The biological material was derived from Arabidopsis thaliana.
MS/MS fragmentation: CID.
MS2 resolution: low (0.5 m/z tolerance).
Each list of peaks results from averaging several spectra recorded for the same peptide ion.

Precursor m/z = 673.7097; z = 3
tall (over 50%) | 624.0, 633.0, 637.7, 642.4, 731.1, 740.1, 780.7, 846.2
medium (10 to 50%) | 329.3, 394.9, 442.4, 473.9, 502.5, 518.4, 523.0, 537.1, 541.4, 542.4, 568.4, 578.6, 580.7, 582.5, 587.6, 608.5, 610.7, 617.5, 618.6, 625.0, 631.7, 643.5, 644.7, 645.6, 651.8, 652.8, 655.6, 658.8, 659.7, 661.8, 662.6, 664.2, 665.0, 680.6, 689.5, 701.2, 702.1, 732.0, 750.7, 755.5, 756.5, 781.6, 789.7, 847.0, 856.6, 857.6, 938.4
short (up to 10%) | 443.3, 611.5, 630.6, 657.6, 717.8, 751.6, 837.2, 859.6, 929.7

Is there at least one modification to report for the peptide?
Yes. What should be reported: an iTRAQ 4-plex tag on the N-terminus, an iTRAQ 4-plex tag on K2 and carbamidomethylation on C8.

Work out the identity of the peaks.
329.3	y3 +PGR
442.4	y4 +L
541.4	y5 +V
642.4	y6 +T
755.5	y7 +L
856.6	y8 +T
394.9	b4++
859.6	b5 +A
473.9	b6++ +S
502.5	b7++ +G
582.5	b8++ +C(cam)
633.0	b9++ +T
689.5	b10++ +L
740.1	b11++ +T
789.7	b12++ +V
846.2	b13++ +L
837.2	b13-H2O++
518.4	a2
443.3	y4 13C
542.4	y5 13C
643.5	y6 13C
756.5	y7 13C
857.6	y8 13C

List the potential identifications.
(itraq4)-EK(itraq4)LEASGC(cam)TLTVLPGR 0.99

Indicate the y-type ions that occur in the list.
y3, y4, y5, y6, y7 and y8.